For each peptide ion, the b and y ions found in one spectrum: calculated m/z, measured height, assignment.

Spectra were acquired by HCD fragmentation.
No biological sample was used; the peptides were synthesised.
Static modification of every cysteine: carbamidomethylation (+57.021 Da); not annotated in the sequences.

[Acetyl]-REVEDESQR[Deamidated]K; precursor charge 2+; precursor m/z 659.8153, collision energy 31
147.11 100 y1
199.12 11 b1
304.20 16 y2
328.16 4 b2
400.67 5 b6^2+
427.23 10 b3
444.19 14 b7^2+
519.29 9 y4
556.27 27 b4
648.33 11 y5
671.30 96 b5
763.36 3 y6
800.34 65 b6
887.37 50 b7
1015.43 96 b8
1172.52 15 b9

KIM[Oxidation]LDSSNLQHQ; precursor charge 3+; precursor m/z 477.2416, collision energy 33
147.08 100 y1
195.11 6 b3^2+
242.19 8 b2
263.14 8 y4^2+
284.14 80 y2
309.17 7 b5^2+
320.16 2 y5^2+
352.69 4 b6^2+
389.22 33 b3
412.19 23 y3
502.31 20 b4
525.28 25 y4
617.33 31 b5
639.32 23 y5
704.36 13 b6
726.35 4 y6
791.40 7 b7
813.38 2 y7
905.44 13 b8

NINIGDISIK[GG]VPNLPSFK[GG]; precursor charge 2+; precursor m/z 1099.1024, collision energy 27
228.13 17 b2
261.16 10 y1
342.18 19 b3
408.22 9 y2
455.26 12 b4
495.26 4 y3
512.28 3 b5
592.31 70 y4
627.31 11 b6
705.39 8 y5
740.39 15 b7
803.45 1 b14^2+
819.44 2 y6
871.98 2 y14^2+
916.49 100 y7
928.52 3 y15^2+
940.51 7 b9
985.54 6 y16^2+
1015.56 20 y8
1042.08 4 y17^2+
1182.65 9 b10
1257.69 21 y9
1281.72 24 b11
1370.78 6 y10
1378.77 2 b12
1457.81 18 y11
1492.81 2 b13
1605.90 12 b14
1685.92 2 y13
1742.94 11 y14
1856.03 1 y15

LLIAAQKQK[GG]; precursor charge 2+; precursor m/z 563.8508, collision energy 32
227.18 100 b2
261.16 11 y1
323.19 1 y4^2+
340.26 16 b3
358.71 5 y5^2+
389.21 16 y2
394.22 4 y6^2+
411.30 5 b4
450.77 9 y7^2+
482.33 1 b5
517.31 33 y3
645.37 18 y4
716.40 60 y5
787.44 95 y6
866.55 3 b8
900.53 54 y7
1013.61 4 y8

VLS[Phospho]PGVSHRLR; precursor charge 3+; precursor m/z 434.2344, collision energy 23
175.12 3 y1
213.16 26 b2
334.70 5 y5^2+
380.16 16 b3
384.24 2 y6^2+
412.75 15 y7^2+
461.27 100 y8^2+
544.77 97 y9^2+
601.31 24 y10^2+

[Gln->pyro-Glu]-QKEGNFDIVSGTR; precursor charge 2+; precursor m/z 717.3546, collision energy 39
175.12 30 y1
240.13 61 b2
276.17 5 y2
333.19 20 y3
369.18 29 b3
420.22 76 y4
426.20 34 b4
519.29 77 y5
540.24 12 b5
632.37 100 y6
687.31 3 b6
747.40 82 y7
802.34 5 b7
894.47 62 y8
915.42 2 b8
1008.51 19 y9
1065.53 44 y10
1194.57 21 y11

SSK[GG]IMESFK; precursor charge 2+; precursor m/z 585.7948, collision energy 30
147.11 26 y1
175.07 13 b2
294.18 14 y2
381.21 29 y3
417.21 28 b3
498.76 38 y7^2+
510.26 28 y4
530.29 20 b4
542.28 23 y8^2+
641.30 82 y5
661.33 4 b5
754.38 100 y6
790.38 3 b6
996.52 24 y7

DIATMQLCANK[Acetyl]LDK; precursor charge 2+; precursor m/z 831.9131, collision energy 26
147.11 9 y1
229.12 51 b2
262.14 19 y2
300.16 36 b3
375.22 14 y3
401.20 42 b4
445.72 1 y7^2+
532.24 8 b5
566.29 7 y9^2+
631.82 12 y10^2+
659.37 27 y5
660.30 11 b6
682.34 8 y11^2+
717.86 8 y12^2+
730.41 33 y6
773.39 13 b7
774.40 2 y13^2+
890.44 100 y7
933.42 2 b8
1003.52 84 y8
1131.58 64 y9
1262.62 40 y10
1288.60 4 b11
1363.67 24 y11
1401.69 2 b12
1434.71 11 y12
1516.71 1 b13

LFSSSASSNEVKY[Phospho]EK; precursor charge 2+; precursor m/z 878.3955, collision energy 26
147.11 9 y1
261.16 20 b2
348.19 8 b3
519.19 11 y3
647.28 21 y4
704.80 29 y12^2+
740.82 8 b13^2+
748.32 100 y13^2+
821.85 21 y14^2+
989.43 8 y7
1076.47 21 y8
1163.50 23 y9
1234.54 12 y10
1321.57 9 y11
1495.63 24 y13

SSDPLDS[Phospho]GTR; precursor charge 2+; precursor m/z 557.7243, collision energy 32
175.07 21 b2
175.12 14 y1
276.17 3 y2
290.10 11 b3
333.19 14 y3
387.15 5 b4
413.18 100 y7^2+
470.69 7 y8^2+
500.19 8 y4
615.21 17 y5
728.30 11 y6
825.35 54 y7
940.38 10 y8

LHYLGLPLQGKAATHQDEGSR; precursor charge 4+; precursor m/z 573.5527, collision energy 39
175.12 19 y1
251.15 100 b2
319.17 24 y3
349.21 2 b6^2+
397.73 2 b7^2+
414.21 38 b3
414.68 12 y7^2+
448.22 48 y4
465.21 7 y8^2+
500.73 5 y9^2+
532.27 13 y15^3+
536.24 15 y10^2+
563.24 32 y5
584.32 46 b5
600.29 8 y11^2+
628.80 26 y12^2+
677.35 4 b19^3+
691.30 34 y6
692.83 10 y13^2+
697.40 47 b6
749.37 10 y14^2+
794.46 3 b7
797.90 26 y15^2+
828.36 28 y7
882.95 2 y17^2+
907.54 1 b8
922.49 1 b17^2+
929.41 22 y8
1000.44 24 y9
1071.48 27 y10
1199.58 4 y11
1256.60 11 y12
1384.66 3 y13

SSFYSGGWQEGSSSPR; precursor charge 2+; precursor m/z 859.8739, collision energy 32
175.07 7 b2
175.12 9 y1
272.17 26 y2
322.14 22 b3
359.20 10 y3
446.24 12 y4
485.20 3 b4
533.27 7 y5
590.29 50 y6
699.31 6 y13^2+
719.33 43 y7
847.39 49 y8
872.36 3 b8
1033.47 22 y9
1090.49 29 y10
1147.51 74 y11
1234.54 100 y12
1397.61 29 y13
1544.68 3 y14

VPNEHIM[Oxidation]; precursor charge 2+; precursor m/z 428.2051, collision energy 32
166.05 29 y1
197.13 3 b2
279.14 16 y2
378.67 100 y6^2+
416.20 16 y3
545.24 9 y4
577.27 4 b5
659.28 44 y5
756.33 38 y6

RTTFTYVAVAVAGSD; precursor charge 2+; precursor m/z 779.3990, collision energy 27
134.04 8 y1
221.08 19 y2
278.10 17 y3
349.14 22 y4
435.23 13 b7^2+
448.20 6 y5
470.75 59 b8^2+
506.27 10 b4
519.24 8 y6
520.28 100 b9^2+
555.80 96 b10^2+
605.33 23 b11^2+
640.85 7 b12^2+
770.38 21 b6
869.45 22 b7
940.49 36 b8
1039.56 35 b9
1110.59 55 b10
1209.66 46 b11
1280.70 13 b12
1337.72 7 b13